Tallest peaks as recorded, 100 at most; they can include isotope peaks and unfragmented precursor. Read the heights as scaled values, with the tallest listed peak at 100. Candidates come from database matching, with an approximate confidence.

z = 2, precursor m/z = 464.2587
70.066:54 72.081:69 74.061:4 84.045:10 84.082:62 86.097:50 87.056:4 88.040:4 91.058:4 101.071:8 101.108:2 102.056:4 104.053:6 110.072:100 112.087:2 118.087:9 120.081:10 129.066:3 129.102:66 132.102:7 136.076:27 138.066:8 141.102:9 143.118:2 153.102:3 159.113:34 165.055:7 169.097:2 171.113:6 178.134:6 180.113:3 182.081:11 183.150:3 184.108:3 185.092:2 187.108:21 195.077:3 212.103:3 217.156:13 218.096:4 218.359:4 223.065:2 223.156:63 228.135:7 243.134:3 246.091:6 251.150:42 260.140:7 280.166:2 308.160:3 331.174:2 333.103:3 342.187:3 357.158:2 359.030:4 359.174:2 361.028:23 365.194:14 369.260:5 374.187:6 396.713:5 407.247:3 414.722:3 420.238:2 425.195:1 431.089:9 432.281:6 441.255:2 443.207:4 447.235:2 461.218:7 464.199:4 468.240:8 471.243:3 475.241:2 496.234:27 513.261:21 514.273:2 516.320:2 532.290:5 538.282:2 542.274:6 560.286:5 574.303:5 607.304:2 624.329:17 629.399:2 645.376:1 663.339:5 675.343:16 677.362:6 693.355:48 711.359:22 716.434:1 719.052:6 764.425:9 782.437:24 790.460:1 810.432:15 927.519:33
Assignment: HINMKSVV
P(correct): 99%
Modified residues: none; Elemental formula: C40H70N12O11S; Share of listed intensity explained: 59%; From protein: Dystonin (DST, Q03001); Protein positions: 970-977; Protein's organism: Homo sapiens; Order not shown by the fragments: none
Fragment annotation:
| m/z | ion |
|---|---|
| 118.087 | y_1 |
| 217.156 | y_2 |
| 432.281 | y_4 |
| 677.362 | y_6 |
| 790.460 | y_7 |
| 251.150 | b_2 |
| 365.194 | b_3 |
| 496.234 | b_4 |
| 624.329 | b_5 |
| 711.359 | b_6 |
| 810.432 | b_7 |
| 607.304 | b_5-17 |
| 693.355 | b_6-18 |
| 396.713 | b_7-18(2+) |
| 223.156 | a_2 |
| 468.240 | a_4 |
| 782.437 | a_7 |
| 159.113 | internal SV-28 |
| 169.097 | internal SV-18 |
| 187.108 | internal SV |
| 218.096 | internal NM-28 |
| 228.135 | internal IN |
| 246.091 | internal NM |
| 359.174 | internal INM |
| 374.187 | internal NMK |
| 461.218 | internal NMKS |
| 72.081 | imm(V) |
| 84.082 | imm(K-17) |
| 86.097 | imm(L/I) |
| 87.056 | imm(N) |
| 101.108 | imm(K) |
| 104.053 | imm(M) |
| 110.072 | imm(H) |

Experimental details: The sample material stems from Homo sapiens. Undigested sample; no protease applied. What were the spectra measured on? orbitrap.